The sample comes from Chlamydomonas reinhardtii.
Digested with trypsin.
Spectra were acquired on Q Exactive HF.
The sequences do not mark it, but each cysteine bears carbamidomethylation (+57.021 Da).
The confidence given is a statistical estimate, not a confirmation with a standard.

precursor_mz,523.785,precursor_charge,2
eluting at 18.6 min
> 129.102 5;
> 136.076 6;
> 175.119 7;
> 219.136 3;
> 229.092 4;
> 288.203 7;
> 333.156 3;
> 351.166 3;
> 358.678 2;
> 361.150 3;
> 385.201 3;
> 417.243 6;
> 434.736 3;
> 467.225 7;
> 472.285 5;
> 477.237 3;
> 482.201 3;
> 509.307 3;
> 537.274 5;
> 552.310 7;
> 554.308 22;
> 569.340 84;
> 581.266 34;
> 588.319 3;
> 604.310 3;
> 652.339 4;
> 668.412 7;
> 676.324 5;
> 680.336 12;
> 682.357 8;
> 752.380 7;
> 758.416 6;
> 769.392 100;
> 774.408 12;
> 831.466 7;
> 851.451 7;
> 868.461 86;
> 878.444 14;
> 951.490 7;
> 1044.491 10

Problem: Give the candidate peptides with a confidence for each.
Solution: AGSYVPPSLR (secure, 99%)

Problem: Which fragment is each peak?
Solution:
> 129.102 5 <unknown>;
> 136.076 6 <immonium Y>;
> 175.119 7 <y1>;
> 219.136 3 <unknown>;
> 229.092 4 <unknown>;
> 288.203 7 <y2>;
> 333.156 3 <unknown>;
> 351.166 3 <unknown>;
> 358.678 2 <unknown>;
> 361.150 3 <b4-H2O>;
> 385.201 3 <unknown>;
> 417.243 6 <unknown>;
> 434.736 3 <unknown>;
> 467.225 7 <unknown>;
> 472.285 5 <y4>;
> 477.237 3 <unknown>;
> 482.201 3 <unknown>;
> 509.307 3 <unknown>;
> 537.274 5 <unknown>;
> 552.310 7 <y5-NH3>;
> 554.308 22 <unknown>;
> 569.340 84 <y5>;
> 581.266 34 <unknown>;
> 588.319 3 <unknown>;
> 604.310 3 <unknown>;
> 652.339 4 <unknown>;
> 668.412 7 <y6>;
> 676.324 5 <unknown>;
> 680.336 12 <unknown>;
> 682.357 8 <unknown>;
> 752.380 7 <unknown>;
> 758.416 6 <unknown>;
> 769.392 100 <unknown>;
> 774.408 12 <unknown>;
> 831.466 7 <y7>;
> 851.451 7 <unknown>;
> 868.461 86 <unknown>;
> 878.444 14 <unknown>;
> 951.490 7 <unknown>;
> 1044.491 10 <unknown>

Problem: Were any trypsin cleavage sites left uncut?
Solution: Zero missed sites.

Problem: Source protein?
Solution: Eukaryotic translation initiation factor 3 subunit G (CHLRE_06g269450v5, A0A2K3DN75), residues 175 to 184.

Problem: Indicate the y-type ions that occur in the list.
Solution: y1, y2, y4, y5, y6 and y7.

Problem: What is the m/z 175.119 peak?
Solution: m/z: 175.119 | Ion: y1 | Description: the last residue (R), charge 1+